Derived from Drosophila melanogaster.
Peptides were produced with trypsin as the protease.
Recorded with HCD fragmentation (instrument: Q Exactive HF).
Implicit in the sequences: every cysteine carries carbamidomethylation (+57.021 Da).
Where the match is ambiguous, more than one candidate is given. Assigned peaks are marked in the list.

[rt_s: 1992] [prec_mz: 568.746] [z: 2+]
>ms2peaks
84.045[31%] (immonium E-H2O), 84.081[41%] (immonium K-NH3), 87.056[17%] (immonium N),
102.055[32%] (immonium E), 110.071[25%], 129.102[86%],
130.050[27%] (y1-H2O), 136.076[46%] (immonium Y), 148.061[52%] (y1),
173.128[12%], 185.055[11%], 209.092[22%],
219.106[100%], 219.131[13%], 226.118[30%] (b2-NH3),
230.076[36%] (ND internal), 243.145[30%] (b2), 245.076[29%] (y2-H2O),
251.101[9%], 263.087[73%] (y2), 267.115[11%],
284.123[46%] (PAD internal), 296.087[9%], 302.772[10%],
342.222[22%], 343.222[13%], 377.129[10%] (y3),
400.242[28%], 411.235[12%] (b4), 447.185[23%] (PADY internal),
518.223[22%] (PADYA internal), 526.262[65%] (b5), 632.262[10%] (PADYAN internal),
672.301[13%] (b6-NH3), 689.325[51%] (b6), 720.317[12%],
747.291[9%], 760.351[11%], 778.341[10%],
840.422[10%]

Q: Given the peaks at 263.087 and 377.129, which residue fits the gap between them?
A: Gap of 114.042 observed, consistent with residue mass 114.043 for asparagine (N).

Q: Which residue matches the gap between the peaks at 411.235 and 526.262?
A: The separation is 115.027, consistent with aspartate (D) at residue mass 115.027.

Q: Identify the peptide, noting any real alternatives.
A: KNPADYANDE
Estimated confidence: very strong, 99%

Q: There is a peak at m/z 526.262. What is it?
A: What appears at m/z 526.262 is b5, namely the first 5 residues (KNPAD), charge 1+.